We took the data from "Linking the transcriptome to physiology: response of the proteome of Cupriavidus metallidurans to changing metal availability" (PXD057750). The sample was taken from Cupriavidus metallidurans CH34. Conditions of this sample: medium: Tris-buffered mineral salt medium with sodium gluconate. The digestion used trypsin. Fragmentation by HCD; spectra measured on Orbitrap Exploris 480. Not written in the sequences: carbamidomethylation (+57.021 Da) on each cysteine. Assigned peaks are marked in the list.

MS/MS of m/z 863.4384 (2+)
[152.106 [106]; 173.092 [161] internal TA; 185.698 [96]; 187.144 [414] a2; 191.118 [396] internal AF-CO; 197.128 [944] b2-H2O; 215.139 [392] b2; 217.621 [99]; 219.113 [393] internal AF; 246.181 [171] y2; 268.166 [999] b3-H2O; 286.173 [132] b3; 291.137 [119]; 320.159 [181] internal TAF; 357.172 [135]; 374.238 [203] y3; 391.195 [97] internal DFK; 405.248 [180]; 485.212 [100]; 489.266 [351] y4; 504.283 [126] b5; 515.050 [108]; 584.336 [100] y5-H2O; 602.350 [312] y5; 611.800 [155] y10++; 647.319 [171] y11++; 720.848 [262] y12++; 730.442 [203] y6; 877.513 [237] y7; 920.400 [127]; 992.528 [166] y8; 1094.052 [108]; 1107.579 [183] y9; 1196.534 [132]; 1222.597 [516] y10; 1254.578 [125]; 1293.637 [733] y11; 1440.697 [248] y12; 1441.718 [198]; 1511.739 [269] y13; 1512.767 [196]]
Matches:
* LTAFADDDFKLDQVK [very high]
Precursor error: +0.1 ppm
Intensity explained: 82%
Backbone bonds with an ion: 12 of 14
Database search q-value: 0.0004
From protein: Nucleotide-binding protein Rmet_2899 (Rmet_2899, Q1LJA4)
Position in protein: 46-60
Protein's organism: Cupriavidus metallidurans
Cleavage: one end was not made by the enzyme
Order not fixed by the main ion series: L1-T2, V14-K15